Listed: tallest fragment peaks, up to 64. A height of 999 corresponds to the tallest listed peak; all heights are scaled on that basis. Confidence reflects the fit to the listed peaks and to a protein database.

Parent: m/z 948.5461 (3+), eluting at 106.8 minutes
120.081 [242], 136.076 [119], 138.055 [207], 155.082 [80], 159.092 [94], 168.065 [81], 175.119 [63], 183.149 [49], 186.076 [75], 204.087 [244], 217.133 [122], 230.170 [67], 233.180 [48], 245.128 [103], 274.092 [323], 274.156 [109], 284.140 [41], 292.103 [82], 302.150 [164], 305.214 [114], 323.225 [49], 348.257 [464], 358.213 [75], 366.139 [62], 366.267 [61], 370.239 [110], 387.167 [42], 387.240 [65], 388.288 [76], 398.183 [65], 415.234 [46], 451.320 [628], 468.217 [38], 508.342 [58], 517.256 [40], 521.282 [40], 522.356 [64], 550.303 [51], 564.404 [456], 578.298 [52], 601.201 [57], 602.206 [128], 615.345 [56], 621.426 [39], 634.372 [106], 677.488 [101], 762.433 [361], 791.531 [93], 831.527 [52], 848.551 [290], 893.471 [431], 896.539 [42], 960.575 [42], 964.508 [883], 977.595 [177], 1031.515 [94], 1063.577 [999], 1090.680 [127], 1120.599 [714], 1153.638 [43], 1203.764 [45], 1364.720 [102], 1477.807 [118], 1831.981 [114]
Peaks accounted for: y1 +K(+304.21) = 451.320 | y2 +L = 564.404 | y3 +L = 677.488 | y4 +N = 791.531 | y5 +G = 848.551 | y6 +E = 977.595 | y7 +L = 1090.680 | y8 +I = 1203.764 | b3 +(+304.21)-ESI = 634.372 | b4 +Q = 762.433 | b5 +M = 893.471 | b6 +A = 964.508 | b7 +V = 1063.577 | b8 +G = 1120.599 | b10 +PF = 1364.720 | b11 +L = 1477.807 | y5-NH3 = 831.527 | y6-NH3 = 960.575 | internal-GP = 155.082 | internal-PF-CO = 217.133 | internal-PF = 245.128 | internal-GPF = 302.150 | internal-PFL = 358.213 | internal-GPFL = 415.234 | F immonium = 120.081 | Y immonium = 136.076 | cleaved tag = 305.214
First choice: (+304.21)-ESIQMAVGPFLYILEGNLLK(+304.21) (firm, 99%)
Elemental formula: C120[13C]14H217N25[15N]4O35S
Theoretical neutral mass: 2842.6164 Da
Mass error: +0.0 ppm
Cleavages seen: 16 of 19
Source protein: Lysophosphatidic acid phosphatase type 6 (Acp6, F6Q1U6)
Organism: Rattus norvegicus
Observed mass: 2842.616 Da
Residues whose order the peaks leave open: E1-I3, P9-F10

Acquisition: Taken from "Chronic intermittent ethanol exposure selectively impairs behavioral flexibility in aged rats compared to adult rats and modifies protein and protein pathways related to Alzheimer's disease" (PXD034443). Sample source (organism): Rattus norvegicus. The sample: material: hippocampus; time: aged (70 weeks old at start); tmt mix: ethanol gavage and water gavage rats; fraction: 23. Digestion enzyme: trypsin. The instrument was Q Exactive HF.